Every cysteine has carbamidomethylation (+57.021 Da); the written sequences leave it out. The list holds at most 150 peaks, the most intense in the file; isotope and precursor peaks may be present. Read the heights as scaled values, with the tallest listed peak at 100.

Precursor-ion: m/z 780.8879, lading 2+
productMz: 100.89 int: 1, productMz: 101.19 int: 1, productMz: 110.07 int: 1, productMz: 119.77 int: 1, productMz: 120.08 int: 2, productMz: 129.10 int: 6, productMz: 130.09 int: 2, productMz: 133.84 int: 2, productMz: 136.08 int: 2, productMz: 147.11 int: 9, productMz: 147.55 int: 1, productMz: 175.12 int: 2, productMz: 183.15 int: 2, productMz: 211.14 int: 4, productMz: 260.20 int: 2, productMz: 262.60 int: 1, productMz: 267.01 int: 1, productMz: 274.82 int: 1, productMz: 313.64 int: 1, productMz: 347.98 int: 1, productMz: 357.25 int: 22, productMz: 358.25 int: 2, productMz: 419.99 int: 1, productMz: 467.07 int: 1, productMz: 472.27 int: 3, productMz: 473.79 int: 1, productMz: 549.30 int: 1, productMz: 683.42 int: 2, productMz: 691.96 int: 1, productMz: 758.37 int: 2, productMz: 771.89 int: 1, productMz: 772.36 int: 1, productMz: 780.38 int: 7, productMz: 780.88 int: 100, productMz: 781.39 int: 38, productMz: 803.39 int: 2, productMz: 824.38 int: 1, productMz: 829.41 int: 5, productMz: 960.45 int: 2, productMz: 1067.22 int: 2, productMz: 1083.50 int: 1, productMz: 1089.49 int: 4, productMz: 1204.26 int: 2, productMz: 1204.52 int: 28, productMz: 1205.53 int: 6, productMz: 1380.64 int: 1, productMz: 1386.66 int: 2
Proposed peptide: SRSENLAAMEDPLK - 0.99
Elemental formula: C64H109N19O24S; Monoisotopic mass: 1559.7614 Da; Intensity explained: 84%; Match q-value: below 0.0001; Source protein: ATP-dependent Clp protease proteolytic subunit (AXG93_154s1140, A0A176VID4); Measured neutral mass: 1559.761 Da; Order not shown by the fragments: S1-A7
Peak identities: 129.10: y1-H2O+ | 130.09: y1-NH3+ | 147.11: y1+ | 183.15: internal-PL-CO | 211.14: internal-PL | 260.20: y2+ | 357.25: y3+ | 358.25: y3+ iso1 | 472.27: y4+ | 758.37: b7+ | 772.36: precursor-NH3++ | 780.88: precursor++ | 781.39: precursor++ iso1 | 803.39: y7+ | 829.41: b8+ | 960.45: b9+ | 1089.49: b10+ | 1204.52: b11+ | 1205.53: b11+ iso1

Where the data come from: Sample from Marchantia polymorpha. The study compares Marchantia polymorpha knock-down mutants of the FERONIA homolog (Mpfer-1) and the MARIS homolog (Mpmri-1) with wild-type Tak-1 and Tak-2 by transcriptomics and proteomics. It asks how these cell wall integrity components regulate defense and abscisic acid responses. Sample details: run type: fraction series; material: thallus with rhizoids; pooled conditions: Tak-1, Tak-2, Mpfer-1, Mpmri-1; extract: strong cation exchange fractionation; fraction: SCX fraction 8. The peptides come from proteins digested with trypsin. Instrument used: Q Exactive Plus. Fragmentation used: HCD.